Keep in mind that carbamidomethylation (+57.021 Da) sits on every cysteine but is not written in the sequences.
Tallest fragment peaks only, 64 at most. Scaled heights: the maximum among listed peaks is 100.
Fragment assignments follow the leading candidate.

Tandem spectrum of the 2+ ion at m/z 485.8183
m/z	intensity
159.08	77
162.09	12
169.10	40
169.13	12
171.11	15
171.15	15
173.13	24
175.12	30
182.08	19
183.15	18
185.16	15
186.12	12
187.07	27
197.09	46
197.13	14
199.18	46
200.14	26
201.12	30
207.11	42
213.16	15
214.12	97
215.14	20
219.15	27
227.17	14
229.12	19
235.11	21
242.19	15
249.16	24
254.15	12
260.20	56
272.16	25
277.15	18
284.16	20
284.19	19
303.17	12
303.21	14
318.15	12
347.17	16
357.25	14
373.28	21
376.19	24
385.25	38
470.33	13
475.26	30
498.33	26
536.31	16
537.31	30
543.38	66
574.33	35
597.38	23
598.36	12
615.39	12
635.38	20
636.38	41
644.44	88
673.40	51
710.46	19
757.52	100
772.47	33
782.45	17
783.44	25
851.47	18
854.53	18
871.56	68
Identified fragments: 260.20 is y2 +LK, 373.28 is y3 +I, 543.38 is y5 +GL, 644.44 is y6 +T, 757.52 is y7 +L, 871.56 is y8 +N, 214.12 is b2 +VN, 598.36 is b6, 242.19 is y2-H2O, 854.53 is y8-NH3, 197.09 is b2-NH3, 186.12 is a2, 254.15 is int. LTG-H2O, 272.16 is int. LTG, 284.19 is int. GLI, 385.25 is int. LTGL
Putative peptide: VNLTGLILK (prob. 99%)
Calculated monoisotopic mass: 969.6223 Da | Mass error: -0.2 ppm | Bond coverage: 6 of 8 | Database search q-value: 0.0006 | Protein: PLD phosphodiesterase domain-containing protein (aq_1852, O67704) | Position in protein: 480-488 | Protein's organism: Aquifex aeolicus | Measured neutral mass: 969.622 Da

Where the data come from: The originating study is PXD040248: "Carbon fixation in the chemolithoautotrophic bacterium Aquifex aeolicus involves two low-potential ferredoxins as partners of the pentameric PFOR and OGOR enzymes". Sample species: Aquifex aeolicus. The digestion used trypsin. Instrument: Q Exactive, HCD.